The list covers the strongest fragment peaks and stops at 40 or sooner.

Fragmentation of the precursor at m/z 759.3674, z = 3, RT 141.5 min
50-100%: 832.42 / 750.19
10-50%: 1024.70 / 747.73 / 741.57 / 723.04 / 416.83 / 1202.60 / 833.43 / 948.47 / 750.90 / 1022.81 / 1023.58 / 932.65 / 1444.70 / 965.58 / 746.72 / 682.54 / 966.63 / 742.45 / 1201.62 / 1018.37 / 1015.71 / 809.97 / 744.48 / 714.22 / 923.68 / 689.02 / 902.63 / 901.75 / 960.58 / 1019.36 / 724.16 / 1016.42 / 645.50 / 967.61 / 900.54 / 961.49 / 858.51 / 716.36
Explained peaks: y(7) = 832.42; y(7)^2 = 416.83; y(9) +GE = 1018.37; y(13)^2 = 689.02; y(15)^2 +LE = 809.97; y(17)^2 +NM = 932.65; y(19)^2 +AL = 1024.70; b(8) = 900.54; b(14) = 1444.70; b(14)^2 = 723.04; b(18)^2 = 965.58; y(14)-18^2 = 744.48; y(17)-18^2 = 923.68; y(19)-18^2 or b(19)^2 = 1015.71; y(7) 13C = 833.43; y(9) 13C = 1019.36
Peptide: DIALNMLETGLSGEPC(cam)EVTAR
Probability: 90%
Chemical formula: C94H158N26O35S2; Calculated monoisotopic mass: 2275.0824 Da; Intensity explained: 46%; Cleavages seen: 7 of 20; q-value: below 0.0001; Residues the ladder does not order: D1-I2, A3-L4, N5-M6, L7-E8, T9-S12, G13-E14, P15-V18, T19-R21

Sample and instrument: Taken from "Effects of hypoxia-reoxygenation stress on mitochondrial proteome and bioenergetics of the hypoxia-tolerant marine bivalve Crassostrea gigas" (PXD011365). This sample is of Magallana gigas origin. The sample: material: gill mitochondria; extract: phosphoprotein-enriched mitochondrial proteins. Proteins were proteolysed with trypsin. Ions fragmented via CID. The fragment scans are low resolution (about ±0.5 m/z).